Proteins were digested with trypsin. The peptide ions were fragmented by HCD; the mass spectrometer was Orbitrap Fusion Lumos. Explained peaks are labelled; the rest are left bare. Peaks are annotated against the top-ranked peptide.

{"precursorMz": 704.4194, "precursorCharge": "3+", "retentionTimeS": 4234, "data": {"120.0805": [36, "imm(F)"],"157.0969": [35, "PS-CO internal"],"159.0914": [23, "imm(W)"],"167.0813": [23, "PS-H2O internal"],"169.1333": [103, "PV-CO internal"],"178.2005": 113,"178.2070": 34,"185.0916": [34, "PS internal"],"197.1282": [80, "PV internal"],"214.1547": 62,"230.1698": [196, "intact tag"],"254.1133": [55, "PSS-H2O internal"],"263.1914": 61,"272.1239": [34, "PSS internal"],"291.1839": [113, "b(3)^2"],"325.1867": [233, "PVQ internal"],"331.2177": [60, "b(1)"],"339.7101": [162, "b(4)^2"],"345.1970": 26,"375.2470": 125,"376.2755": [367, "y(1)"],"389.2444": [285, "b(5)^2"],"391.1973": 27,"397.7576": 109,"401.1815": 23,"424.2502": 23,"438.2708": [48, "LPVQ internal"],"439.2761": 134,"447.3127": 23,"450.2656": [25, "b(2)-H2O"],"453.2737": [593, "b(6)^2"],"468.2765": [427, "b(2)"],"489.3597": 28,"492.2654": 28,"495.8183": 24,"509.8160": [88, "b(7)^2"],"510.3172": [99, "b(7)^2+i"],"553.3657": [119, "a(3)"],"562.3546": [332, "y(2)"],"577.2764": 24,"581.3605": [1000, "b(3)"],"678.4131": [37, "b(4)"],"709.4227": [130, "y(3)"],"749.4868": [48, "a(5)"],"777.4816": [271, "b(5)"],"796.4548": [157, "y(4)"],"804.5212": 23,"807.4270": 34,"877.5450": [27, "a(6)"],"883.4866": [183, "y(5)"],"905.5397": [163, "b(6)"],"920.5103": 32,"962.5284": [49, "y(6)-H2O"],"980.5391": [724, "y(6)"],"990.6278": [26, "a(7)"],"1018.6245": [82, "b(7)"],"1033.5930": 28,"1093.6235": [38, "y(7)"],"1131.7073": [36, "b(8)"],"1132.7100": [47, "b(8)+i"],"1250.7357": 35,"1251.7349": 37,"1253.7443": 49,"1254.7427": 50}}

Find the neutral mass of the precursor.
Evaluating 3 × (m/z − 1.00728) gives 2110.236 Da.

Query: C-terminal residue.
It is lysine (K).

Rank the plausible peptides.
[TMT6plex]-THLPVQLLPSSFWK[TMT6plex] (confident)

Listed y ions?
y1, y2, y3, y4, y5, y6 and y7.

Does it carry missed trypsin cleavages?
No missed sites.